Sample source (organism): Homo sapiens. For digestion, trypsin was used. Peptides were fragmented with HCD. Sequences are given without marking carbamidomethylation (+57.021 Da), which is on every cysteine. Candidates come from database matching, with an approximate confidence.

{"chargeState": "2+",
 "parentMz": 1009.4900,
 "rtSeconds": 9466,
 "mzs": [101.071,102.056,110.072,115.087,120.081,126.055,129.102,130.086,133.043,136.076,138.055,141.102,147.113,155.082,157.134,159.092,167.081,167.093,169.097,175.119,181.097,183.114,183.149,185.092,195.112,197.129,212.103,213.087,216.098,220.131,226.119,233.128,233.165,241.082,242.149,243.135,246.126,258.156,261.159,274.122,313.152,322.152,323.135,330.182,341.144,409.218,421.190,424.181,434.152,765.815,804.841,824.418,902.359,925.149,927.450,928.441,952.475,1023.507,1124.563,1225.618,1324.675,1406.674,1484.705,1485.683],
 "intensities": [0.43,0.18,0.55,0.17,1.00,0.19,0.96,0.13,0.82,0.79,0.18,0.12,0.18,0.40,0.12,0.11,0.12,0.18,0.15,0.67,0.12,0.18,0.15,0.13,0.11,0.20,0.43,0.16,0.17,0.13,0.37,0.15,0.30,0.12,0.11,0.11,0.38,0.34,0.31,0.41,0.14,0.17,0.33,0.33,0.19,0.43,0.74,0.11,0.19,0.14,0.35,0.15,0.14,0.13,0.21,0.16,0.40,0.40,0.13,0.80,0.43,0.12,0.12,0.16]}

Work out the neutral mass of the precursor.
In daltons, 2016.965, from (m/z − 1.00728) × 2.

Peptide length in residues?
The peptide has 17 residues.

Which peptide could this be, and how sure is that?
FLCLCVTTAQTNTVSFR
Conf.: 90%

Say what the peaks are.
imm. Q at 101.07, imm. F at 120.08, imm. C(cam) at 133.04, y1 at 175.12, a2 at 233.17, b2 at 261.16, y3 at 409.22, b3 at 421.19, int CLC at 434.15, y7 at 824.42, y16-NH3^2 at 927.45, y8 at 952.48, y9 at 1023.51, y10 at 1124.56, y11 at 1225.62, y12 at 1324.68, y13 at 1484.71

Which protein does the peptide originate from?
Serine-protein kinase ATM (ATM, Q13315), residues 903 to 919.

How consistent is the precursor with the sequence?
Compared with the calculated m/z (1009.4953), the error amounts to -5.3 ppm.

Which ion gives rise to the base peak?
The signal at m/z 120.081 is annotated imm. F: the immonium ion of phenylalanine.